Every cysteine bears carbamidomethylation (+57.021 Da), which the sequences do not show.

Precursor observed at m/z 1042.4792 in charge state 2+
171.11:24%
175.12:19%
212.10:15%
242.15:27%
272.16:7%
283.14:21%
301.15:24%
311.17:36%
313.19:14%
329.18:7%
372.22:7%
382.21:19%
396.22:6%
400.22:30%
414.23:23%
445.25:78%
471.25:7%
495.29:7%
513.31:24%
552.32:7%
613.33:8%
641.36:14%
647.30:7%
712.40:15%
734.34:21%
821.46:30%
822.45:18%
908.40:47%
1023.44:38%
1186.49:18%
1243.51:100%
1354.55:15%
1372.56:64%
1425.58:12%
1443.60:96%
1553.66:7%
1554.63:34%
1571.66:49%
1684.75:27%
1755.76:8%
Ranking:
1. VAASALQAEGYDSSSSDGNVR: 0.99
Formula: C84H134N26O36
Theoretical neutral mass: 2082.9454 Da
Share of listed intensity explained: 87%
Cleavages seen: 15 of 20
Source protein: Glycosyltransferase family 1 protein (CCNA_03922, A0A0H3J1H3)
Protein's organism: Caulobacter vibrioides
Order taken from the database: V1-A2, S16-D17, G18-V20
Assigned peaks: 175.12 [y1]; 445.25 [y4]; 647.30 [y6]; 734.34 [y7]; 908.40 [y9]; 1023.44 [y10]; 1186.49 [y11]; 1243.51 [y12]; 1372.56 [y13]; 1443.60 [y14]; 1571.66 [y15]; 1684.75 [y16]; 1755.76 [y17]; 171.11 [b2]; 242.15 [b3]; 329.18 [b4]; 400.22 [b5]; 513.31 [b6]; 641.36 [b7]; 712.40 [b8]; 1354.55 [y13-H2O]; 1425.58 [y14-H2O]; 1553.66 [y15-H2O]; 1554.63 [y15-NH3]; 311.17 [b4-H2O]; 382.21 [b5-H2O]; 495.29 [b6-H2O]; 372.22 [a5]; 272.16 [SAL internal]; 301.15 [AASA internal]; 313.19 [ALQ internal]

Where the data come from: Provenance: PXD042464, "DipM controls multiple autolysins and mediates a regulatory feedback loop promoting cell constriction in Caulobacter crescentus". The sample was taken from Caulobacter vibrioides. Proteins were cut into peptides with trypsin. How were the spectra acquired? On Q Exactive Plus, using HCD.